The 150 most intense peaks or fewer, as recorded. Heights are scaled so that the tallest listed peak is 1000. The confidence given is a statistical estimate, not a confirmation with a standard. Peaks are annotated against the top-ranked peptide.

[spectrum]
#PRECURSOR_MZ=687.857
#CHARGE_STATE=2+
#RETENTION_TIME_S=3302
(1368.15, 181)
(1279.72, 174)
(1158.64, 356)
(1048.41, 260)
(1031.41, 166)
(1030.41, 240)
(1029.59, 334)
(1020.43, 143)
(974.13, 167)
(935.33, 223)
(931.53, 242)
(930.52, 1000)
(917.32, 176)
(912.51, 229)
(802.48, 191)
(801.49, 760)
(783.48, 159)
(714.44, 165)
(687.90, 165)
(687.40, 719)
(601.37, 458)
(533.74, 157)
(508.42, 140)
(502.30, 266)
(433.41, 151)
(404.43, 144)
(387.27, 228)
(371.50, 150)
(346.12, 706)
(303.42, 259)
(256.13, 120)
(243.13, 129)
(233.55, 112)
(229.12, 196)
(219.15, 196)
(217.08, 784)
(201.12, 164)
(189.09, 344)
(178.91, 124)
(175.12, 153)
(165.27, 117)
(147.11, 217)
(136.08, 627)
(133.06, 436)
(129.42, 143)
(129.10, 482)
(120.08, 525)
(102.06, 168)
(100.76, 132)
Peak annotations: 175.12 -> y1, 387.27 -> y3, 502.30 -> y4, 601.37 -> y5, 714.44 -> y6, 801.49 -> y7, 930.52 -> y8, 1029.59 -> y9, 1158.64 -> y10, 217.08 -> b2, 346.12 -> b3, 783.48 -> y7-H2O, 912.51 -> y8-H2O, 189.09 -> a2, 201.12 -> internal SI, 229.12 -> internal EV, 102.06 -> Imm-E, 802.48 -> y7 M+1, 931.53 -> y8 M+1
Match: SEEVESIVDIVR
Confidence in the match: 0.99
Other possibilities: none found
PTMs: none
Calculated monoisotopic mass: 1373.7038 Da
Explained intensity: 50%
Bond coverage: 9 of 11
Precursor neutral mass: 1373.699 Da
Residues whose order the peaks leave open: S1-E2, I10-V11

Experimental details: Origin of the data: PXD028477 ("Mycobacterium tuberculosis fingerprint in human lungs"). Organisms in this study: Homo sapiens and Mycobacterium tuberculosis H37Rv. For digestion, trypsin was used. Spectra were acquired on Q Exactive HF-X.